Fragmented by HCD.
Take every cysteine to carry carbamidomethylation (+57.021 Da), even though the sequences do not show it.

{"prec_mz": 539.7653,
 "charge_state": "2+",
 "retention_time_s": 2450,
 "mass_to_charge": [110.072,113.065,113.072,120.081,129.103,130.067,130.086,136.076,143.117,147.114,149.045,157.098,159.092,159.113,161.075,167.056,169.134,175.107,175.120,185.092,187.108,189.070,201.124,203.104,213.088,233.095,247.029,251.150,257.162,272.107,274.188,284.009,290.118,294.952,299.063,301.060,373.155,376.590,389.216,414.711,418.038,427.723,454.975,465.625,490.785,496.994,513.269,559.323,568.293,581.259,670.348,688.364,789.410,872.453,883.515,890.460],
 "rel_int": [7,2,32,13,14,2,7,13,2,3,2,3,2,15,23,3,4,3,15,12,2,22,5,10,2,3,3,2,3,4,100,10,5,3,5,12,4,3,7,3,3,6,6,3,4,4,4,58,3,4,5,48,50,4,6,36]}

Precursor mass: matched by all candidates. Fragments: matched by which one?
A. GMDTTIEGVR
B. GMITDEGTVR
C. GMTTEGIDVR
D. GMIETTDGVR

GMTTEGIDVR (C). A count of matched b and y ions gives 4 for A, 4 for B, 9 for C and 4 for D.

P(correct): 99%
Peak assignments: 175.120 y(1)+; 274.188 y(2)+; 389.216 y(3)+; 559.323 y(5)+; 688.364 y(6)+; 789.410 y(7)+; 890.460 y(8)+; 189.070 b(2)+; 290.118 b(3)+; 257.162 y(2)-NH3+; 670.348 y(6)-H2O+; 872.453 y(8)-H2O+; 272.107 b(3)-H2O+; 373.155 b(4)-H2O+; 161.075 a(2)+; 175.107 internal-TT-CO; 185.092 internal-TT-H2O; 203.104 internal-TT; 233.095 internal-MT